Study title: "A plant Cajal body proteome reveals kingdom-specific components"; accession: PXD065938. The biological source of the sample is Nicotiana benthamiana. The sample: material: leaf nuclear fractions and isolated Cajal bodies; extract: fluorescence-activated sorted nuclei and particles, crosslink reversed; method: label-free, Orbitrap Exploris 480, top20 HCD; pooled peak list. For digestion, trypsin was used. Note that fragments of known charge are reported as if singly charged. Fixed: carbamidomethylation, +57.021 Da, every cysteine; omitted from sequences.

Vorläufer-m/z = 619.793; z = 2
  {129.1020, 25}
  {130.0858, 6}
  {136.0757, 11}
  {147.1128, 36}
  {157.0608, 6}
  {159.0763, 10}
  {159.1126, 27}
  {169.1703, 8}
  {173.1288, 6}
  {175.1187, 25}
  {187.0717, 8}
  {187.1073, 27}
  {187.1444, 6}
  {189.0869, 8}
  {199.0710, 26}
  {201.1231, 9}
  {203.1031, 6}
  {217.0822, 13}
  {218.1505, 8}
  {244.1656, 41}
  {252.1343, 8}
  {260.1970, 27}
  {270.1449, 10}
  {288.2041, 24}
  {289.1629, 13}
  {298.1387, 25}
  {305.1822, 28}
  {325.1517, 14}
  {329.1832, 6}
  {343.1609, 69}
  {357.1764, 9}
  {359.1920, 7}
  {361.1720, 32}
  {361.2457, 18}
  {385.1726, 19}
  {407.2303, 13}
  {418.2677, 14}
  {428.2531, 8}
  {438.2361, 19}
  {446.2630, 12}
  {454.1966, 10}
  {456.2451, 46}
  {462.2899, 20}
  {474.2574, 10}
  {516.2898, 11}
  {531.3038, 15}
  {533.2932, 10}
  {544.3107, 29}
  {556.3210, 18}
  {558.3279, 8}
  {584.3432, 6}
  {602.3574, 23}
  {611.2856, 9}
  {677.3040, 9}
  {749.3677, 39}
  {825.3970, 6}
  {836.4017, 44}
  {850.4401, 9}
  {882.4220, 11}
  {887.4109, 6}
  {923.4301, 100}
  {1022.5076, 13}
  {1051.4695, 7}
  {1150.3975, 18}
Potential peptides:
* ESVSSSEDISAK - near certain
Modifications: none; Chemical formula: C49H83N13O24; Monoisotopic mass: 1237.5674 Da; Matched intensity: 39%; Bonds covered: 9 of 11; Residues the ladder does not order: E1-S2, S6-E7
Matched peaks:
147.11: y1
218.15: y2
305.18: y3
418.27: y4
533.29: y5
749.37: y7
836.40: y8
923.43: y9
1022.51: y10
217.08: b2
129.10: y1-18
130.09: y1-17
201.12: y2-17
199.07: b2-18
298.14: b3-18
385.17: b4-18
189.09: a2
361.17: SVSS internal